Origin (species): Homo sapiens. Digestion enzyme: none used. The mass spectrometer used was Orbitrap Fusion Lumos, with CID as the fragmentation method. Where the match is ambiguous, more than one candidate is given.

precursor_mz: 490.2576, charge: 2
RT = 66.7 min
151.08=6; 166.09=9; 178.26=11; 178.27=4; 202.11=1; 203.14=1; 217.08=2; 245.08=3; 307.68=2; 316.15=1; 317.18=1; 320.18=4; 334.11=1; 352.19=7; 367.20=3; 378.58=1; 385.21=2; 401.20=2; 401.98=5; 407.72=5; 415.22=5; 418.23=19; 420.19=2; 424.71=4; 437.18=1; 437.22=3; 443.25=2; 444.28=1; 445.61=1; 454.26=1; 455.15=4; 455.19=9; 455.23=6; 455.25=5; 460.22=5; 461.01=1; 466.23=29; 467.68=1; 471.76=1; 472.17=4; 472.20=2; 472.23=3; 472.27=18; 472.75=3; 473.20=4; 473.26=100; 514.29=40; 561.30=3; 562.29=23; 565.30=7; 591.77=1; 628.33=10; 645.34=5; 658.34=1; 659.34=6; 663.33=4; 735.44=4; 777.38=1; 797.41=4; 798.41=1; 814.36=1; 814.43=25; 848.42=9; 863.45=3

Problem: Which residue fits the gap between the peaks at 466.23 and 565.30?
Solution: The gap comes to 99.07. The residue that fits is valine (V), residue mass 99.07.

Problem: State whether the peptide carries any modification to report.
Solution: No reportable modification.

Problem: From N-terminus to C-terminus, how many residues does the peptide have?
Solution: 9 residues long.

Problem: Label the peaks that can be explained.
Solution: 166.09 y1 | 352.19 y3 | 466.23 y4 | 565.30 y5 | 217.08 b2 | 316.15 b3 | 415.22 b4 | 514.29 b5 | 628.33 b6 | 814.43 b8

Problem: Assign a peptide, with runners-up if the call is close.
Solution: {"SEVVVNSVF": 0.99}
Probable co-eluting peptide: YLADVTNAL, 2+, precursor 490.26. Ions: 203.14 y2 | 317.18 y3 | 418.23 y4 | 562.29 b5 | 663.33 b6 | 777.38 b7 | 848.42 b8